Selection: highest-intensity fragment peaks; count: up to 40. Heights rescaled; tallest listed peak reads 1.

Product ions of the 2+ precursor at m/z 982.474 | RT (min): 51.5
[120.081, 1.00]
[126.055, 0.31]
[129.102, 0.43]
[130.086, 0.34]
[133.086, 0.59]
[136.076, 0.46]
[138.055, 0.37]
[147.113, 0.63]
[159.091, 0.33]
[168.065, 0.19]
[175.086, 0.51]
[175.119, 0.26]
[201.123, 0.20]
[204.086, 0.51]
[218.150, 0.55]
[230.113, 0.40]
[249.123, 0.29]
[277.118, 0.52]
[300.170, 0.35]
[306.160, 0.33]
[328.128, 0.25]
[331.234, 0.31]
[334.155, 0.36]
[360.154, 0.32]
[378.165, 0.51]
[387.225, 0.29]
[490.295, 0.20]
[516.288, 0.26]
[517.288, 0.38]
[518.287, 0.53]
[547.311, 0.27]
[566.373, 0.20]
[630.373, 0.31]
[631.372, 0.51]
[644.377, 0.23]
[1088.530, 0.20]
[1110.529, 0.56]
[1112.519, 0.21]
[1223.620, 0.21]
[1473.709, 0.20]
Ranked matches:
* FETLSYLPDLTDSELAK with a sodium ion in place of a proton (+21.982 Da); the site is not settled: probable
Assignments:
mz,ion
120.081,imm(F)
147.113,y1
1110.529,y10
218.150,y2
277.118,b2
378.165,b3
136.076,imm(Y)
129.102,y1-18
130.086,y1-17
360.154,b3-18
331.234,y3
249.123,a2
547.311,y5
1223.620,y11
1473.709,y13
201.123,y2-17

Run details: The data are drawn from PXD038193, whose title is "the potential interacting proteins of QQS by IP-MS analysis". Species: Arabidopsis thaliana. Enzymatic digestion was performed using trypsin. MS/MS on LTQ, fragmentation by HCD.